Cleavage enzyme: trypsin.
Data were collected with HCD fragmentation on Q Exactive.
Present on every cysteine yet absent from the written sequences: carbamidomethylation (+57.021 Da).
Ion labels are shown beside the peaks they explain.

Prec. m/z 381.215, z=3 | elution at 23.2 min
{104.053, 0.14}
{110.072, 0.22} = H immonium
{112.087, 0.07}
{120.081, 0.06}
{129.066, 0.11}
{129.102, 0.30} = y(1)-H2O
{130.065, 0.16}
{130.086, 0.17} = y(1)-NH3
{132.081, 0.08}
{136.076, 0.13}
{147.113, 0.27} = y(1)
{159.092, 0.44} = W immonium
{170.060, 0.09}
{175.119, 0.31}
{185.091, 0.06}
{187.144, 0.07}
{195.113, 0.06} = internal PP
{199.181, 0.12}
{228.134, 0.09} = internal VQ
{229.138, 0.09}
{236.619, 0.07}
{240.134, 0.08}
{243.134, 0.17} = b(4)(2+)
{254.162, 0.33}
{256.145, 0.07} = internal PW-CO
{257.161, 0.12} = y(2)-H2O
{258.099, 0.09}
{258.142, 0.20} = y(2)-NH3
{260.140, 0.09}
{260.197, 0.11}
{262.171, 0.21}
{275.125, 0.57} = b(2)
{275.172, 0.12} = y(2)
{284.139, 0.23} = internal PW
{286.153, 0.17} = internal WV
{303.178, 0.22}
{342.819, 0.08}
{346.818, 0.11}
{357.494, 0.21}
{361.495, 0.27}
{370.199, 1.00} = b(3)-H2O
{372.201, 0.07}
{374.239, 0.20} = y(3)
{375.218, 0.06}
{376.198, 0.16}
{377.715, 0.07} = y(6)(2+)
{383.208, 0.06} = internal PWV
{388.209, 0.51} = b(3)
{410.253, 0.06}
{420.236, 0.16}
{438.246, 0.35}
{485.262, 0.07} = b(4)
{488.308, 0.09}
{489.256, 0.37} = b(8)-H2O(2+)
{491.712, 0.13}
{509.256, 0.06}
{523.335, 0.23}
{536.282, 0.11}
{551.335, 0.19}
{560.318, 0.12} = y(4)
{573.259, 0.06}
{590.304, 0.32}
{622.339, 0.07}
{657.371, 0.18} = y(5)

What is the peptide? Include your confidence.
HHLPPWVQK [90%]

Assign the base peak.
You are looking at b(3)-H2O at m/z 370.199, which corresponds to the first 3 residues (HHL), charge 1+ after loss of water.